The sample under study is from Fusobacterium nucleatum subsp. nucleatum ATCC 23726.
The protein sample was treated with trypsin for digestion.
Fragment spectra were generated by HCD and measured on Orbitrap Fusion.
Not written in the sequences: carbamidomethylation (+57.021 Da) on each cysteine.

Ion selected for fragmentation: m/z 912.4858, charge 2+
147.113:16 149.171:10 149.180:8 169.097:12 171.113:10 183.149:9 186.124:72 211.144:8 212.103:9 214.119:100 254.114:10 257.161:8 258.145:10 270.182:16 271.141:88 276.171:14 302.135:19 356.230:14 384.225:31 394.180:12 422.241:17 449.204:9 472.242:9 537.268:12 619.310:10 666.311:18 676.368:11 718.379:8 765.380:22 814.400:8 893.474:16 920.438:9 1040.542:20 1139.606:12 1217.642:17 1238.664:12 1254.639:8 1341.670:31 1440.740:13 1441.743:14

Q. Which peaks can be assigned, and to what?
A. y1 = 147.113; y3 = 422.241; y4 = 537.268; y5 = 666.311; y6 = 765.380; y7 = 893.474; y8 = 1040.542; y9 = 1139.606; y10 = 1254.639; y11 = 1341.670; y12 = 1440.740; b2 = 214.119; b3 = 271.141; b4 = 384.225; y2-H2O = 257.161; y2-NH3 = 258.145; y10-NH3²⁺ = 619.310; b3-NH3 = 254.114; a2 = 186.124; a4 = 356.230; int. GL = 171.113; int. VGL = 270.182; int. FK = 276.171; int. VSD = 302.135; int. SDVF = 449.204; int. KVED = 472.242; y12+i = 1441.743

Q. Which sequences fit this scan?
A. NVGLVSDVFKVEDFQK (secure, 99%)